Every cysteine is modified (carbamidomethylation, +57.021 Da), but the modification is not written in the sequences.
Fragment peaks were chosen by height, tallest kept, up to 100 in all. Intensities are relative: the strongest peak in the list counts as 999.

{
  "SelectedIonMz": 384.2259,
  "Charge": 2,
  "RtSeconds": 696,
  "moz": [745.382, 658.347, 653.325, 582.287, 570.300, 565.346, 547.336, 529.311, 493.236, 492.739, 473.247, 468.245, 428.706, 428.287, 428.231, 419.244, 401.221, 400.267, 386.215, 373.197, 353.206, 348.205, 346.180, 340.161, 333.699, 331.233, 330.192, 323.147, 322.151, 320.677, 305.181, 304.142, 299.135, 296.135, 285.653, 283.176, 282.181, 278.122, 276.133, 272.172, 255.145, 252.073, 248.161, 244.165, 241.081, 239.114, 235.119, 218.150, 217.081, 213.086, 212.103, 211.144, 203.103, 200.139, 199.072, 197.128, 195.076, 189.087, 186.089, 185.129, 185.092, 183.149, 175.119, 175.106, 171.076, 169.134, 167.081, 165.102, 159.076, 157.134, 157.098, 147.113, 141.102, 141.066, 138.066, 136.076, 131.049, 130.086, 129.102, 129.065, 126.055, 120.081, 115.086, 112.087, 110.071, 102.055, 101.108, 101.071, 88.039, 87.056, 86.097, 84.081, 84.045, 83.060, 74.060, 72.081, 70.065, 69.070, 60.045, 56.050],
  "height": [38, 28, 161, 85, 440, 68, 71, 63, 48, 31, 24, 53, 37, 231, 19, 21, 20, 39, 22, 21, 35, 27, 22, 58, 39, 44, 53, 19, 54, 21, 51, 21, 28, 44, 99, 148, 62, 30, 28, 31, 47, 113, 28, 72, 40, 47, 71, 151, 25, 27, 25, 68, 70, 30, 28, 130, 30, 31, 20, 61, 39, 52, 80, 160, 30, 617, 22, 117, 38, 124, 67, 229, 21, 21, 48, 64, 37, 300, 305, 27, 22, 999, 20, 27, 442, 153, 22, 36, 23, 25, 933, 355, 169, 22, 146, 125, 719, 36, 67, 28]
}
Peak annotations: y1 +K (147.113), y2 +A (218.150), y3 +L (331.233), y4 +P (428.287), y5 +H (565.346), y5^2 (283.176), y6^2 +T (333.699), b2 +TT (203.103), b3 +H (340.161), y1-H2O (129.102), y1-NH3 (130.086), y2-H2O (200.139), b2-H2O (185.092), b3-H2O (322.151), a1 (74.060), a2 (175.106), int(PLA) (282.181), int(HPL) (348.205), Imm-P (70.065), Imm-K-NH3 (84.081), Imm-L/I (86.097), Imm-K (101.108), Imm-H (110.071)
What it could be:
1) TTHPLAK, probability 0.99
Modifications: none
Molecular formula: C34H58N10O10
Mass error: +4.6 ppm
Explained intensity: 45%
Bonds covered: 6 of 6
Protein match: Parkinson disease protein 7 homolog (Park7, Q99LX0)
Observed mass: 766.437 Da
Stretches of unproven order: none

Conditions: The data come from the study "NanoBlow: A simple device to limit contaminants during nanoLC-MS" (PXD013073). Species: Mus musculus. Experimental condition: material: brain tryptic digest; dose: 500 ng peptide injected. Digestion protease: trypsin. Spectra from Q Exactive, fragmentation method HCD.